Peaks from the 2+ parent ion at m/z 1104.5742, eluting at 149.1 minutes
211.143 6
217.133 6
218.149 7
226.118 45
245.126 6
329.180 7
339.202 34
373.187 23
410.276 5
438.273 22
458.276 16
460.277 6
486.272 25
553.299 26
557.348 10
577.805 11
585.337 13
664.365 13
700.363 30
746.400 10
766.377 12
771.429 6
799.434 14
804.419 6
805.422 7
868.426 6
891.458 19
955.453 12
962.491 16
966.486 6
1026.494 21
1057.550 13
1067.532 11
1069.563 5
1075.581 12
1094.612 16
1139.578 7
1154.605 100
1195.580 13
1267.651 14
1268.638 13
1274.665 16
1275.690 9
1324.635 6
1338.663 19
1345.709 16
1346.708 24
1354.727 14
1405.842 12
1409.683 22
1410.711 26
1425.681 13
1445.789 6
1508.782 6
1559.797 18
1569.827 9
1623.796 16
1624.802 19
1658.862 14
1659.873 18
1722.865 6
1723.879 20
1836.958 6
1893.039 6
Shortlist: {"FPQLVDVAAQIASGM[Oxidation]GFLEAK": 0.99}
Mass error: +1.9 ppm
Share of listed intensity explained: 58%
Backbone bonds with an ion: 15 of 20
From protein: Tyrosine-protein kinase (MEDL_6393, A0A8S3Q462)
Protein positions: 352-372
Organism: Mytilus edulis
Annotated peaks:
| m/z | ion |
|---|---|
| 339.202 | internal PQL |
| 700.363 | b6 |
| 553.299 | internal PQLVD |
| 486.272 | b4 |
| 1346.708 | y14-CH4SO+i |
| 373.187 | b3 |
| 438.273 | internal PQLV |
| 1409.683 | y14 |
| 1026.494 | y10 |
| 891.458 | y9-CH4SO |
| 1624.802 | y16+i |
| 1338.663 | y13 |
| 1559.797 | y16-CH4SO |
| 1659.873 | y17-CH4SO+i |
| 962.491 | y10-CH4SO |
| 1345.709 | y14-CH4SO |
| 458.276 | a4 |
| 1623.796 | y16 |
| 1274.665 | y13-CH4SO |
| 1267.651 | y12 |
| 799.434 | b7 |
| 1658.862 | y17-CH4SO |
| 585.337 | b5 |
| 664.365 | y6 |
| 955.453 | y9 |
| 1075.581 | y11-CH4SO |
| 329.180 | y3-H2O |
| 218.149 | y2 |
| 1139.578 | y11 |
| 1508.782 | y15 |
| 804.419 | y8-CH4SO |
| 1722.865 | y17 |
| 868.426 | y8 |
| 460.277 | y4 |
| 217.133 | a2 |
| 245.126 | b2 |
| 1069.563 | b10 |

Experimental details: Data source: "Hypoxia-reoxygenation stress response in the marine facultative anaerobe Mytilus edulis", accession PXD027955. Taxon: Mytilus edulis. The sample: material: digestive gland mitochondria; extract: phosphoprotein enrichment; treatment: hypoxia-reoxygenation (10 min anoxia, 15 min reoxygenation). Peptides were produced with trypsin as the protease. The peptides were measured on Q Exactive.